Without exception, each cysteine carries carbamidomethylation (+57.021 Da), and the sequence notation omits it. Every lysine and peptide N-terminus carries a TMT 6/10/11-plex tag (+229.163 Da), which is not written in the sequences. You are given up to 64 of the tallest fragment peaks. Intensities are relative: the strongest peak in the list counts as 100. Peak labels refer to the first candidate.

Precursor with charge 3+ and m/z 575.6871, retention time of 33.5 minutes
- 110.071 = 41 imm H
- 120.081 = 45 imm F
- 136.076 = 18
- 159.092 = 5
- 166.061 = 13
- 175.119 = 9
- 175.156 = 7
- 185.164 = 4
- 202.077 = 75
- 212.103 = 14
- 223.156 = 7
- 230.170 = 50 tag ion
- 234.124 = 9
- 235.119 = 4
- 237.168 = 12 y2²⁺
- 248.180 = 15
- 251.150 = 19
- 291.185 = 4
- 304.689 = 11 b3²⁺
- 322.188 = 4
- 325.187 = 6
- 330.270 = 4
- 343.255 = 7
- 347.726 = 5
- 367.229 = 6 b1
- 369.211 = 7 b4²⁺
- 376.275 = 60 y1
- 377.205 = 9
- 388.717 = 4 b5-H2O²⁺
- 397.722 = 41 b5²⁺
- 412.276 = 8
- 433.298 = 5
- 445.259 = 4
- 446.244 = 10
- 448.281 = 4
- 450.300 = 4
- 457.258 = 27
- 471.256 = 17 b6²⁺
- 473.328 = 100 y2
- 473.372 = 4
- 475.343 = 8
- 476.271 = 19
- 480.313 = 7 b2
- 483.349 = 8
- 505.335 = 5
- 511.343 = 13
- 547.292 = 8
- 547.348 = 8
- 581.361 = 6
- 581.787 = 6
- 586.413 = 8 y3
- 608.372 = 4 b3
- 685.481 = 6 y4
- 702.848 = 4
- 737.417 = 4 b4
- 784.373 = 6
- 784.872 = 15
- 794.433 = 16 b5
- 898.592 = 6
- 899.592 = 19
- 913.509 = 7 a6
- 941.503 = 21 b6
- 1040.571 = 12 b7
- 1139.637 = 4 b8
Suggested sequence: HLQEGFVVIPK
Confidence: 0.99
Elemental formula: C76[13C]8H135N17[15N]2O19; Mass error: +0.2 ppm; Share of listed intensity explained: 53%; Bonds covered: 10 of 10; Order taken from the database: none

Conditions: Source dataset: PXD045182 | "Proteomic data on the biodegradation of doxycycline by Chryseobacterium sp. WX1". The material is from Chryseobacterium sp. P567. Sample conditions: strain: WX1; material: cells; time: 24 h; medium: doxycycline degradation medium. Protease for the digest: trypsin. Acquisition: HCD on Orbitrap Exploris 480.